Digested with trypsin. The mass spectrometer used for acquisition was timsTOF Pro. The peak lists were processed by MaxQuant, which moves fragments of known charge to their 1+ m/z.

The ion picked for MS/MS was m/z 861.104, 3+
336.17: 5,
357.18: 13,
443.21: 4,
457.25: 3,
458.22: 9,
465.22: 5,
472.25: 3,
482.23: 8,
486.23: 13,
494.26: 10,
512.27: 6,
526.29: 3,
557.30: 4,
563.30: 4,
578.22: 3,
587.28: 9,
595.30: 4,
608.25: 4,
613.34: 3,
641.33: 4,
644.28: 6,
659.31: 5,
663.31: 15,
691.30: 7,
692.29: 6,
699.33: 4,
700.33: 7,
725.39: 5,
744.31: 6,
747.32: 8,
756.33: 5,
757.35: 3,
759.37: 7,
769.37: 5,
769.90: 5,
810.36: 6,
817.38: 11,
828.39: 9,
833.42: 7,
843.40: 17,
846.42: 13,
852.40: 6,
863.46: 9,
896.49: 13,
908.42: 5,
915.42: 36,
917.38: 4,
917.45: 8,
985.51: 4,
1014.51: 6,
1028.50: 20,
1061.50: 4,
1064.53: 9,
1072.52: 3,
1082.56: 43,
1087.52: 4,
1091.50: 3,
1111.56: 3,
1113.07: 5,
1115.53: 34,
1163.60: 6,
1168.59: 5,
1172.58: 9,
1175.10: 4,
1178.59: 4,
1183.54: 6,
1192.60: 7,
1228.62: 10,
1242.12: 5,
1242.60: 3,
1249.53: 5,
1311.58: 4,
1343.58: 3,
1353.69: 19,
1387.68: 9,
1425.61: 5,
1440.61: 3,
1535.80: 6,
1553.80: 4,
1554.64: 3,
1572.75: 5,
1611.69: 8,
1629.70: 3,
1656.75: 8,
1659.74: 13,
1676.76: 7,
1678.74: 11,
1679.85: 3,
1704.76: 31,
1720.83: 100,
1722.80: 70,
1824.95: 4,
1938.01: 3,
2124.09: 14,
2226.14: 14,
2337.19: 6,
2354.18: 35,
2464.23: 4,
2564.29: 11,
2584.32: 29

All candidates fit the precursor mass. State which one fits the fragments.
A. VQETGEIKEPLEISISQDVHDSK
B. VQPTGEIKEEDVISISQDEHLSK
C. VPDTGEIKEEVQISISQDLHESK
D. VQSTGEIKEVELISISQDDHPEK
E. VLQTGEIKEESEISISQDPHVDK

Option: A; peptide: VQETGEIKEPLEISISQDVHDSK.

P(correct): 0.99
Assignments:
ion	m/z
b3	357.18
b4	458.22
y4	486.23
b6	644.28
y6	700.33
b13-NH3++	725.39
y7	828.39
y8	915.42
b9	1014.51
y9	1028.50
b10	1111.56
y20++	1113.07
y10	1115.53
y21-H2O++	1168.59
y11	1228.62
b12	1353.69
b14-H2O	1535.80
b14	1553.80
y16	1824.95
y17	1938.01
y19	2124.09
y21-NH3	2337.19
y21	2354.18
y22-H2O	2464.23